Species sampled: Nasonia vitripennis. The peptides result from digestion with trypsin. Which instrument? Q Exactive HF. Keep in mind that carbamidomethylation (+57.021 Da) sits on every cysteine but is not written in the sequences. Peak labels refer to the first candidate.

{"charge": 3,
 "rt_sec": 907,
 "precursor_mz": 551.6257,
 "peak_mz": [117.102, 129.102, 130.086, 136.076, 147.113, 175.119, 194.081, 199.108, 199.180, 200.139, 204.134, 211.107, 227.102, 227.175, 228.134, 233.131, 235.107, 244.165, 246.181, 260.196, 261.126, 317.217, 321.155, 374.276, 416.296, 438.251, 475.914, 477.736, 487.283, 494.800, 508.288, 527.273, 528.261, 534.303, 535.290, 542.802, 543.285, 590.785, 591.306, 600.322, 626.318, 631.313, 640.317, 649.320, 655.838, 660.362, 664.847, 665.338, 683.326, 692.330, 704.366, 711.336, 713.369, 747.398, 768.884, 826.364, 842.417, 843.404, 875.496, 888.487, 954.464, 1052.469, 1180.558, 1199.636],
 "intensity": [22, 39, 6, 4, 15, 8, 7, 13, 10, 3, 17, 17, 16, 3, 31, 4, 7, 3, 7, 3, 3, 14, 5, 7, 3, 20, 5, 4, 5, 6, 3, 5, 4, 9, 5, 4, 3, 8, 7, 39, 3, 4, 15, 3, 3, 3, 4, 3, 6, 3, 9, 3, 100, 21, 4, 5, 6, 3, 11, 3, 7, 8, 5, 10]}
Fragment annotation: 129.102 -> y1-H2O; 130.086 -> y1-NH3; 147.113 -> y1; 199.108 -> int PE-CO; 200.139 -> a2; 211.107 -> b2-NH3; 227.102 -> int PE; 228.134 -> b2; 246.181 -> y2; 374.276 -> y3; 475.914 -> y12 3+; 543.285 -> y9-NH3 2+; 600.322 -> y10 2+; 655.838 -> y11-H2O 2+; 664.847 -> y11 2+; 704.366 -> y12-H2O 2+; 711.336 -> int PVDRNE; 713.369 -> y12 2+; 768.884 -> y13-NH3 2+; 888.487 -> y7; 1199.636 -> y10
Proposed sequence: VQPEPVDRNEDKVK
ID confidence: high
Alternative assignments: none in contention
Bond coverage: 7 of 13
Protein: Calpain-A (100119123, A0A7M7J1S0)
Position in protein: 595-608
Neutral mass: 1651.855 Da